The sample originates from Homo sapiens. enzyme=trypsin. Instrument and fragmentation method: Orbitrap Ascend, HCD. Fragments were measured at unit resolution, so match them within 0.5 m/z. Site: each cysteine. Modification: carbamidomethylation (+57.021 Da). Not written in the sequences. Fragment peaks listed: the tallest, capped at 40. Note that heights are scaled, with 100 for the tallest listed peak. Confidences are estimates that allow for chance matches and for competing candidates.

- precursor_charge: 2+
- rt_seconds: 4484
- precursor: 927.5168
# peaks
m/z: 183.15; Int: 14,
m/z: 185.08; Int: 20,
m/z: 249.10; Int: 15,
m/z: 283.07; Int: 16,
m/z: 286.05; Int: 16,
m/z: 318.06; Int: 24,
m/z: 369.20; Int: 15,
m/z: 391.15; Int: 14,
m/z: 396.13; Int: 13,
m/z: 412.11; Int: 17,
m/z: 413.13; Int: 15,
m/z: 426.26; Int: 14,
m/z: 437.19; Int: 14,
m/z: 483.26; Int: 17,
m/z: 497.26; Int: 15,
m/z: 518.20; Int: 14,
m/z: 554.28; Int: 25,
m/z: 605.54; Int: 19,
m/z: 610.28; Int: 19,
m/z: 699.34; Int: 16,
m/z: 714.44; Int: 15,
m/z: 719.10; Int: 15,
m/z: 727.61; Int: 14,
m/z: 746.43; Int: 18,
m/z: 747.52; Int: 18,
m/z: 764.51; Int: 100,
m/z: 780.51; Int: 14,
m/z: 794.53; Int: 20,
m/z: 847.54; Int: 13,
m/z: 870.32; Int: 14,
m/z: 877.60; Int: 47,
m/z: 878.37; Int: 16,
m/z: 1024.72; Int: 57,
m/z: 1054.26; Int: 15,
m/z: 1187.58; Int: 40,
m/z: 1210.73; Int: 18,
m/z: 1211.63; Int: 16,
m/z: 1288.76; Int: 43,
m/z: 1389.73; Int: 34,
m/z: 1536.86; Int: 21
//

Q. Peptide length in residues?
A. A total of 16 residues.

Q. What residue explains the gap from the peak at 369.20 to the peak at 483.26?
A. Peak-to-peak difference 114.06; matches asparagine (N), residue mass 114.04.

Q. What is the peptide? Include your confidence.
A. LGFFTTYFLPLANTLK[Label:13C(6)15N(2)]
Match probability: 99%

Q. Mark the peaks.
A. 369.20 y3 | 483.26 y4 | 554.28 y5 | 764.51 y7 | 877.60 y8 | 1024.72 y9 | 1288.76 y11 | 1389.73 y12 | 1536.86 y13 | 318.06 b3 | 746.43 y7-H2O | 747.52 y7-NH3 | 437.19 a4 | 1187.58 y10 or b10

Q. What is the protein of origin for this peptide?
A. RRP12-like protein (RRP12, Q5JTH9), residues 582 to 597.

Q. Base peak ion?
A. Peak m/z 764.51 -> y7: the last 7 residues (PLANTLK), charge 1+.

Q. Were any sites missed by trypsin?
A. Missed sites: 0.

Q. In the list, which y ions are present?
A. y3, y4, y5, y7, y8, y9, y11, y12 and y13.